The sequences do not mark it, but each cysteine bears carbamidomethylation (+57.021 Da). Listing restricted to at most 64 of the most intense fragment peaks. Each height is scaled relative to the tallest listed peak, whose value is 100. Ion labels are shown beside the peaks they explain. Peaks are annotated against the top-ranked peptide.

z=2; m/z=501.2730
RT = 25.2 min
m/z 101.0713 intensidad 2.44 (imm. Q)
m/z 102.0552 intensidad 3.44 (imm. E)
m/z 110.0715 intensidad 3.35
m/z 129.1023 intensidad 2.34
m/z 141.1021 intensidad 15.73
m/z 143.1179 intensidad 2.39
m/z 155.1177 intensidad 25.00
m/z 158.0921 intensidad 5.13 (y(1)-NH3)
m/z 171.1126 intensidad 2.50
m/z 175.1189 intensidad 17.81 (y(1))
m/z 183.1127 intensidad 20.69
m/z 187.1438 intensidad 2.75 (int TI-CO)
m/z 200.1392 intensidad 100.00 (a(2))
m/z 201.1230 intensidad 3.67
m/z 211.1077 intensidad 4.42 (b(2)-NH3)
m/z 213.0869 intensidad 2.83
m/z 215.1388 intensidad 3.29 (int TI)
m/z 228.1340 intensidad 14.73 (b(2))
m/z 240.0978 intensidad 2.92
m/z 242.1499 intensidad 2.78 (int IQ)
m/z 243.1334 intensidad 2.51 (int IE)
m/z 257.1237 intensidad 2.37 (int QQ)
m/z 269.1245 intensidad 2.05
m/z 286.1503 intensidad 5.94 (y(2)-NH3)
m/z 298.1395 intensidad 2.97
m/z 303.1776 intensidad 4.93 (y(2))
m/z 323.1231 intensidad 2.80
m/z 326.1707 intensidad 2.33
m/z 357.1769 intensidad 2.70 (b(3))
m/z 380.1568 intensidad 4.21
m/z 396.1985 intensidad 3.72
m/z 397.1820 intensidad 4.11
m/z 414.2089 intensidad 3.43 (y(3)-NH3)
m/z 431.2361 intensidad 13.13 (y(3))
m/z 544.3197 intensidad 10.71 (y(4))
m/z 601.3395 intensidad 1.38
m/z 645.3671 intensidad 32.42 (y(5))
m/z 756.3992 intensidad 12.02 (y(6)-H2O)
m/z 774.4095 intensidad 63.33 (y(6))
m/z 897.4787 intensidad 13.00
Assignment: NIETIQQR (firm)
Formula: C41H72N14O15
Calculated monoisotopic mass: 1000.5302 Da
Intensity explained: 72%
Bonds covered: 6 of 7
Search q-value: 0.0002
Precursor neutral mass: 1000.531 Da
Order not shown by the fragments: N1-I2

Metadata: The sample was obtained from Synechococcus elongatus PCC 7942 = FACHB-805. Sample details: strain: PCC 7942; material: isolated thylakoid membranes; genotype: wild type; medium: BG11; treatment: growth light (40 µmol photons m-2 s-1); time: 14 days. Digest: trypsin. Spectra were acquired on Q Exactive.